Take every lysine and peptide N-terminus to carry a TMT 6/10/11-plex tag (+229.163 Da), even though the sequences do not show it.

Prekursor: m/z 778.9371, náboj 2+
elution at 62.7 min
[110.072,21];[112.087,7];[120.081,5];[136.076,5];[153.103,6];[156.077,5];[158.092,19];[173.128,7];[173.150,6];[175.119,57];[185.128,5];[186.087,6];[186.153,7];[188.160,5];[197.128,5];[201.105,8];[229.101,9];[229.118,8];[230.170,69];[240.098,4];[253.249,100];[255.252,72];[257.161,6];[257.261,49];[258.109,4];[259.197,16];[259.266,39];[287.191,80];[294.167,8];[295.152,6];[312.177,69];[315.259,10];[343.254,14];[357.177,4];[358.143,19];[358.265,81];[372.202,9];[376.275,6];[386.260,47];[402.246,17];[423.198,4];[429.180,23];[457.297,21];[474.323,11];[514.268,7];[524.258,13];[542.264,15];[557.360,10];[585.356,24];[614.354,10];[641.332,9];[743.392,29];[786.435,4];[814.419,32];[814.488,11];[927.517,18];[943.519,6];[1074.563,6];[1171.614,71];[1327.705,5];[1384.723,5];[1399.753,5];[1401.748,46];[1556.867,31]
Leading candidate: GVPMEALVEQVR
Confidence in the match: very high, 99%
Mods: only the fixed ones
Error: +0.1 ppm
Matched intensity: 48%
Bonds covered: 8 of 11
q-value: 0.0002
Order taken from the database: A6-L7, V8-E9, Q10-V11
Ions assigned:
mz,ion
112.087,immonium R-17
158.092,y1-17
175.119,y1
230.170,intact tag
257.161,y2-17
259.197,a1
287.191,b1
357.177,int VEQ
358.143,int PME
358.265,a2
386.260,b2
402.246,y3
429.180,int PMEA
542.264,int PMEAL
614.354,b4
641.332,int PMEALV
743.392,b5
927.517,b7
943.519,y8
1074.563,y9
1171.614,y10
1556.867,prec

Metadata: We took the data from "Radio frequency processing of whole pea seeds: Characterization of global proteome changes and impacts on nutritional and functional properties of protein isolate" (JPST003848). The analysed material came from Lathyrus oleraceus subsp. oleraceus. Sample details: material: seed protein isolate. enzyme=trypsin. The mass spectrometer was Q Exactive.